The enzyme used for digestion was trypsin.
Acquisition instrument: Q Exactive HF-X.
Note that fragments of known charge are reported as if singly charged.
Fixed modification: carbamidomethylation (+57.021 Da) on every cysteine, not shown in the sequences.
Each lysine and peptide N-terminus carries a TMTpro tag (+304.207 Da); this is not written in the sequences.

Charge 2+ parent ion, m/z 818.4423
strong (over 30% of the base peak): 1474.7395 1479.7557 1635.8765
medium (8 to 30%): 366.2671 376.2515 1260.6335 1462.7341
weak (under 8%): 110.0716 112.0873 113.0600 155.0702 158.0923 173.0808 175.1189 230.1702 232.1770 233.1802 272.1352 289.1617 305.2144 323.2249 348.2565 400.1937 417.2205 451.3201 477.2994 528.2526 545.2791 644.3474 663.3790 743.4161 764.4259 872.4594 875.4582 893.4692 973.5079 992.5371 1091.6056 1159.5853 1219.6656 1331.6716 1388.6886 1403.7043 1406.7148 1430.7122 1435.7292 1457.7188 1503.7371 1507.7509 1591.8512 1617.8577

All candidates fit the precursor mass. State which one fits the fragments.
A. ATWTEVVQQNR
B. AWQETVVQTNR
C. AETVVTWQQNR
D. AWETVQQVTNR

The answer is A. Number of matched b and y ions: 18 for A, 4 for B, 8 for C and 4 for D.

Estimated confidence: 0.99
Labelled peaks: 112.09: imm(R-NH3), 158.09: y1-NH3, 175.12: y1, 272.14: y2-NH3, 289.16: y2, 305.21: cleaved tag, 348.26: a1, 376.25: b1, 400.19: y3-NH3, 417.22: y3, 477.30: b2, 528.25: y4-NH3, 545.28: y4, 644.35: y5, 663.38: b3, 743.42: y6, 764.43: b4, 872.46: y7, 875.46: b5-H2O, 893.47: b5, 973.51: y8, 992.54: b6, 1091.61: b7, 1159.59: y9, 1219.67: b8, 1260.63: y10, 1635.88: parent